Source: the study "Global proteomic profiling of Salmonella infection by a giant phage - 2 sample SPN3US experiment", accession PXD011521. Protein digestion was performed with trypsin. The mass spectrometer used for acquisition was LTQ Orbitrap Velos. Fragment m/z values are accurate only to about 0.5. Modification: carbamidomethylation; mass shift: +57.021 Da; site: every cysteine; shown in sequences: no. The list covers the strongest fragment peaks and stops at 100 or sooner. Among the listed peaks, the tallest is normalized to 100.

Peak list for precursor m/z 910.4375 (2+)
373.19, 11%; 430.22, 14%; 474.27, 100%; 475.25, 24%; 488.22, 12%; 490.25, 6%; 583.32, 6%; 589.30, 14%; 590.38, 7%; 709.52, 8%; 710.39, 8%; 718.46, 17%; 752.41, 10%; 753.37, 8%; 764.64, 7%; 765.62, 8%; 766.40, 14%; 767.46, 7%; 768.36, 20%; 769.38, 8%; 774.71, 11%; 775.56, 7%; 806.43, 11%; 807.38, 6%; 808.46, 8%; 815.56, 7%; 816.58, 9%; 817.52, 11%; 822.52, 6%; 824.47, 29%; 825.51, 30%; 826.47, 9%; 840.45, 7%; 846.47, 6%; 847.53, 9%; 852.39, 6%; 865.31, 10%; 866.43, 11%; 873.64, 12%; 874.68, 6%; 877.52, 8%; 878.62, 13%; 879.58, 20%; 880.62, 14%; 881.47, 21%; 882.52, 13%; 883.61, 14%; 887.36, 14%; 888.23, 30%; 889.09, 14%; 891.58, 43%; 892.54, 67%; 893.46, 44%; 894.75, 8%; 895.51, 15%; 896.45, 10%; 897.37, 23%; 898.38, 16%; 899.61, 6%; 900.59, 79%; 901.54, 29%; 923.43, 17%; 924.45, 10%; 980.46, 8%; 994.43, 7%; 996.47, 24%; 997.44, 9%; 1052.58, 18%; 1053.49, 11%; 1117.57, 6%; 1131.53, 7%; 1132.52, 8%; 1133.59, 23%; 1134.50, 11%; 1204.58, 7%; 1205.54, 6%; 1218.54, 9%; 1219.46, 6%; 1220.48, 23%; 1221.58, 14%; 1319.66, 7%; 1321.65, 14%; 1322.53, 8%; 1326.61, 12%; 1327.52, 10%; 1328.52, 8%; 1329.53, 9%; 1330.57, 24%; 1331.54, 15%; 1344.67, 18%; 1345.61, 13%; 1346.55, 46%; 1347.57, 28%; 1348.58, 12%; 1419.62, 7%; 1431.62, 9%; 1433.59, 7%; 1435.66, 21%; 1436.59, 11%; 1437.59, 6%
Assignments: no assignments
Ranked matches: unidentified